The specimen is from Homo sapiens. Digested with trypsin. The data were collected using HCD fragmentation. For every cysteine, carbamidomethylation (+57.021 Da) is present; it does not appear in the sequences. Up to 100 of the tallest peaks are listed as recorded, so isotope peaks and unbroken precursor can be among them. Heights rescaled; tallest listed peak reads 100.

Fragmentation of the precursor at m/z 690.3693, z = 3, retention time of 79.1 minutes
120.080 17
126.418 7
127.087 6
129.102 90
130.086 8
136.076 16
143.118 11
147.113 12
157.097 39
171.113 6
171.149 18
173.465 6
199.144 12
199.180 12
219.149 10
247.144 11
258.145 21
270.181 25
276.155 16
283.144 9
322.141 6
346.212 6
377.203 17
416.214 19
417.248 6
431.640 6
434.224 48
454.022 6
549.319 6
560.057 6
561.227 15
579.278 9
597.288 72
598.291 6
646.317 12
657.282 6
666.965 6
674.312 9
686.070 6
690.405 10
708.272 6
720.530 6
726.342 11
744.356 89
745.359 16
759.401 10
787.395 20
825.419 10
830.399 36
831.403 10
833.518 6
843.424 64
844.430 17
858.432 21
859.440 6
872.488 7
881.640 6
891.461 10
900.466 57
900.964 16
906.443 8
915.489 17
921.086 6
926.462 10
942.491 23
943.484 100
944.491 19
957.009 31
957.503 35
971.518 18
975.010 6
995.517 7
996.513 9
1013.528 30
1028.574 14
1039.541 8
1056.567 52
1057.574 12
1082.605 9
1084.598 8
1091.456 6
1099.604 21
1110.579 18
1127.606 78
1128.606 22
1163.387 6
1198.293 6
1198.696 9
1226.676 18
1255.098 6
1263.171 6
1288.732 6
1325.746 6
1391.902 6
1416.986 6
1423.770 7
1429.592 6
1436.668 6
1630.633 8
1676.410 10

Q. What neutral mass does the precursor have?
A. The neutral mass is 2068.086 Da, from (m/z − 1.00728) × 3.

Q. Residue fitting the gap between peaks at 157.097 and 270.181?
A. The gap is 113.084, which matches leucine or isoleucine (L/I), residue mass 113.084.

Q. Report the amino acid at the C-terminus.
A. Lysine (K).

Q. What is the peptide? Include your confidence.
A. [+43.0058]-IISSDRDLLAVVFYGTEK
ID confidence: secure

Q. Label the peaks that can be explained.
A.
147.113  y1
276.155  y2
377.203  y3
434.224  y4
597.288  y5
744.356  y6
843.424  y7
942.491  y8
1013.528  y9
900.466  y16^2+
957.009  y17^2+
157.097  b1
270.181  b2
830.399  b7
943.484  b8
1056.567  b9
1127.606  b10
1226.676  b11
1325.746  b12
130.086  y1-17
258.145  y2-18
416.214  y4-18
579.278  y5-18
726.342  y6-18
825.419  y7-18
995.517  y9-18
891.461  y16-18^2+
926.462  b8-17
1039.541  b9-17
1110.579  b10-17
129.102  a1
915.489  a8
1028.574  a9
1099.604  a10
143.118  internal-AV-28
171.113  internal-AV
171.149  internal-VV-28
199.144  internal-VV
219.149  internal-VF-28
247.144  internal-VF
322.141  internal-YGT
346.212  internal-VVF
417.248  internal-AVVF
120.080  immonium F
136.076  immonium Y
598.291  y5 13C
745.359  y6 13C
831.403  b7 13C
844.430  y7 13C
900.964  y16^2+ 13C
944.491  b8 13C
957.503  y17^2+ 13C
1057.574  b9 13C
1128.606  b10 13C

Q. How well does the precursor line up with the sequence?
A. Compared with the calculated m/z (690.3686), the error amounts to +1.0 ppm.

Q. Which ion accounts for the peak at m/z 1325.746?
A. m/z 1325.746 = b12; the first 12 residues (IISSDRDLLAVV), charge 1+.

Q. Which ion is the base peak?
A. Identity of m/z 943.484: b8 - the first 8 residues (IISSDRDL), charge 1+.

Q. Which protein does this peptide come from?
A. X-ray repair cross-complementing protein 6 (XRCC6, P12956), residues 75 to 92.